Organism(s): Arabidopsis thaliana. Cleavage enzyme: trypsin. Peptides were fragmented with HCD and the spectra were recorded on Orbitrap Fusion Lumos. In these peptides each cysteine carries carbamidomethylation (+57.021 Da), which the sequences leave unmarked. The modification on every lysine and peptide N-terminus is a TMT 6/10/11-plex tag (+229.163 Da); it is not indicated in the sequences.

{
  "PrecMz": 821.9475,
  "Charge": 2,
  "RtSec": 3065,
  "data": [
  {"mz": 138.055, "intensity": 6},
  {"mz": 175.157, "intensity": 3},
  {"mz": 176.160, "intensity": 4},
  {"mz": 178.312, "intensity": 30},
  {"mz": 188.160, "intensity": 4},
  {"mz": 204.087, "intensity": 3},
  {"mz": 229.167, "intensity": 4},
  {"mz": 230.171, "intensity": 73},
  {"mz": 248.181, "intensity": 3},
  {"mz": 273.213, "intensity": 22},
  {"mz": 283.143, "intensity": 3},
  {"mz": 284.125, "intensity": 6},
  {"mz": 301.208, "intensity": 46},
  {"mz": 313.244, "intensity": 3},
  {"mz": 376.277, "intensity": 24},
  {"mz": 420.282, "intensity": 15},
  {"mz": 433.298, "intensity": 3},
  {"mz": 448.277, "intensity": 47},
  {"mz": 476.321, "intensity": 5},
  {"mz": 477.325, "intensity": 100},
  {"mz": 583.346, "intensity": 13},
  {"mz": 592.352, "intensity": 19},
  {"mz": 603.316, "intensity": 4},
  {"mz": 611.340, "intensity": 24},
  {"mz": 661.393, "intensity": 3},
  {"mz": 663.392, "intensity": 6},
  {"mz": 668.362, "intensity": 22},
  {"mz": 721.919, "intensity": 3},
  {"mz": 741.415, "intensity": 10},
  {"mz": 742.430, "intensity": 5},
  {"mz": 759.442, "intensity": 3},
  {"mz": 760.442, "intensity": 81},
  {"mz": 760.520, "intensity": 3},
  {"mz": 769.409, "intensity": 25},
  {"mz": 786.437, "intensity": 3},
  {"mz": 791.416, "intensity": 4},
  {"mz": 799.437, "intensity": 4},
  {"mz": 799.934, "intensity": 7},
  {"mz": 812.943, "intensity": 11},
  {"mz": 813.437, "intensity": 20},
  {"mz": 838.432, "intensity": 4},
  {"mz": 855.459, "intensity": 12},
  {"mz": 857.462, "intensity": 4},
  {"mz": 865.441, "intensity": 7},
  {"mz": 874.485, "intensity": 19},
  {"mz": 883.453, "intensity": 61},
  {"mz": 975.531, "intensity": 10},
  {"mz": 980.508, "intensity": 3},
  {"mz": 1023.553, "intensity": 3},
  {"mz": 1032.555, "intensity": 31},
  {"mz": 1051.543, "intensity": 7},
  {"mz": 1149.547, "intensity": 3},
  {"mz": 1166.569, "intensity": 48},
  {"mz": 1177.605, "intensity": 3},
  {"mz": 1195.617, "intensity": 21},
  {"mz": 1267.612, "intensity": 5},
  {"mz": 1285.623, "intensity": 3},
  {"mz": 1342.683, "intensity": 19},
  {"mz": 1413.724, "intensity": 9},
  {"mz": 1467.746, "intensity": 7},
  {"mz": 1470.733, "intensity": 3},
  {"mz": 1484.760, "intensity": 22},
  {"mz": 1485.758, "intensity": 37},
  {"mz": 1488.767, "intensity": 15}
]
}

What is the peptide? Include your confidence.
AFYGTNPADTK (secure)

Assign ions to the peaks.
230.171 (tag ion); 273.213 (a1); 283.143 (int(NPA)); 284.125 (int(PAD)); 301.208 (b1); 376.277 (y1); 420.282 (a2); 448.277 (b2); 477.325 (y2); 583.346 (a3); 592.352 (y3); 611.340 (b3); 663.392 (y4); 668.362 (b4); 741.415 (a5); 742.430 (y5-18); 760.442 (y5); 769.409 (b5); 812.943 (prec-18^2); 813.437 (prec-17^2); 855.459 (a6); 857.462 (y6-17); 865.441 (b6-18); 874.485 (y6); 883.453 (b6); 975.531 (y7); 980.508 (b7); 1023.553 (a8); 1032.555 (y8); 1051.543 (b8); 1149.547 (b9-17); 1166.569 (b9); 1177.605 (y9-18); 1195.617 (y9); 1267.612 (b10); 1342.683 (y10)

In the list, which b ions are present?
b1, b2, b3, b4, b5, b6, b7, b8, b9 and b10.

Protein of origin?
Allene oxide synthase, chloroplastic (CYP74A, Q96242), residues 224 to 234 (shared; other genes: 3).